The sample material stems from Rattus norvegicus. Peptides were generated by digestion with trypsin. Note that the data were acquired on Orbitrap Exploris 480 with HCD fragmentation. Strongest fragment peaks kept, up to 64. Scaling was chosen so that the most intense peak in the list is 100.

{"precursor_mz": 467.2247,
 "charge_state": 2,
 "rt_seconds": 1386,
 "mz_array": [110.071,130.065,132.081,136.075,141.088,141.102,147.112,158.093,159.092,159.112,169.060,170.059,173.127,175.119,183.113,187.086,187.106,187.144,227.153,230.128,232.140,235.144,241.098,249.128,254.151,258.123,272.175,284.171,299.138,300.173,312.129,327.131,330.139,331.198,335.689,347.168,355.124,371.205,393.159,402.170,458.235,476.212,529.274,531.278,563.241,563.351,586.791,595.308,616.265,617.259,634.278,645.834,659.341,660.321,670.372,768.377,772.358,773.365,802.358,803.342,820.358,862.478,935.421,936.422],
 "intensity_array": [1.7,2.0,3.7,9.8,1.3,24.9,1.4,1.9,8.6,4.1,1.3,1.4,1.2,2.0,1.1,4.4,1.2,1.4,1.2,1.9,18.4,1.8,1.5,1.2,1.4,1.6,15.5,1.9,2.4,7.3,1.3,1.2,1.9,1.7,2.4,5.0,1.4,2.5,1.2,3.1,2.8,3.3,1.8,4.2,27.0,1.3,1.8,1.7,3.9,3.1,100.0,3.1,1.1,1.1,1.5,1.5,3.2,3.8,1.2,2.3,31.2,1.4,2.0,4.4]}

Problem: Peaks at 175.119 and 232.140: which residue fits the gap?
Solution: The peaks are 57.021 apart, matching glycine (G) with residue mass 57.021.

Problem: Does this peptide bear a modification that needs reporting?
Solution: Modifications to report: none.

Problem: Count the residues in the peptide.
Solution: Number of residues: 8.

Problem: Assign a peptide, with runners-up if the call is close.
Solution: IWASEDGR (confidence 99%)

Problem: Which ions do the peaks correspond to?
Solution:
ion	m/z
y6	634.278
y7	820.358
y5	563.241
y2	232.140
a2	272.175
imm W	159.092
b2	300.173
y3	347.168
y6-H2O	616.265
y4	476.212
y6-NH3	617.259
y7-NH3²⁺	402.170
b4	458.235
b3	371.205
y1	175.119
y1-NH3	158.093
int(WA-CO)	230.128
y3-NH3	330.139
int(WA)	258.123

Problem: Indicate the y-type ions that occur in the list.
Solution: y1, y2, y3, y4, y5, y6 and y7.

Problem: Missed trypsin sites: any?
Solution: There are none.